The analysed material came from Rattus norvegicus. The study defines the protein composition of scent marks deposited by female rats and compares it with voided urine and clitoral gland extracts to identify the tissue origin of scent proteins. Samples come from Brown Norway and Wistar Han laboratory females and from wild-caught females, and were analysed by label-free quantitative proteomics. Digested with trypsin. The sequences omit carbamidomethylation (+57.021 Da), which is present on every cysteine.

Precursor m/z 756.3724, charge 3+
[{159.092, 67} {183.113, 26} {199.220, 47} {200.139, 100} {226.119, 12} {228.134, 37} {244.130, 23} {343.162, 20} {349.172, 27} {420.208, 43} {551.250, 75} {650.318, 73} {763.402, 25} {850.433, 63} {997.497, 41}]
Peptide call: NLDVDKLNGDWFSIVMASDK
Match probability: 90%
Also possible: none close
Modified residues: none
Formula: C100H155N25O33S
Monoisotopic mass: 2266.0940 Da
Explained intensity: 87%
Cleavages seen: 9 of 19
Measured neutral mass: 2266.095 Da
Peak assignments:
200.14,a2
551.25,y5
650.32,y6
159.09,imm W
850.43,y8
420.21,y4
997.50,y9
228.13,b2
349.17,y3
763.40,y7
244.13,y2-H2O
343.16,b3